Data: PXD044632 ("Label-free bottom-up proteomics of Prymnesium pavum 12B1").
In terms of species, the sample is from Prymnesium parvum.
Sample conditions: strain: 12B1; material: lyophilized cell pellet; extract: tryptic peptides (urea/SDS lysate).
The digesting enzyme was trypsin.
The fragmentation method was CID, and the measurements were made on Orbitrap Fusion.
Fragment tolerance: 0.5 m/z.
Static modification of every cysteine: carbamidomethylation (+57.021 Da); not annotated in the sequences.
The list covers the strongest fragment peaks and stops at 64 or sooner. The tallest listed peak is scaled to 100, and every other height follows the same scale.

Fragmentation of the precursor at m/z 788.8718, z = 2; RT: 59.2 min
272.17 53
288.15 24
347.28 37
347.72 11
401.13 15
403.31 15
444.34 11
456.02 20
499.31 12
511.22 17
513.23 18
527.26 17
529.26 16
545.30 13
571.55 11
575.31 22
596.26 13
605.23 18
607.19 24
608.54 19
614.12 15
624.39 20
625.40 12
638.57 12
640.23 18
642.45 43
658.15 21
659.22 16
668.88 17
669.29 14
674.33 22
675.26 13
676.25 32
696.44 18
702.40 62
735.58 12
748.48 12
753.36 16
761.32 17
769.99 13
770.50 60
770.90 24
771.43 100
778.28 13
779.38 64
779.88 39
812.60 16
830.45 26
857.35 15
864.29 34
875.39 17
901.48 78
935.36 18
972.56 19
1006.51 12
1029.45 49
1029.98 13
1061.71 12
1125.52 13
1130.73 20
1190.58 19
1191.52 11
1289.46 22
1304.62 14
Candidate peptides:
* TEDTTGAAQGELDLR [99%]
Formula: C63H105N19O28
From protein: Uncharacterized protein (AB1Y20_021641, A0AB34JKR6)
Measured neutral mass: 1575.729 Da
Order not shown by the fragments: T1-T5, G10-L12, L14-R15
Ion assignments: 901.48 = y8; 779.38 = precursor-H2O++; 702.40 = y6; 1029.45 = y10; 676.25 = b7; 830.45 = y7; 288.15 = y2; 1289.46 = b13; 972.56 = y9; 605.23 = b6; 875.39 = b9; 403.31 = y3; 857.35 = b9-H2O; 499.31 = y4-NH3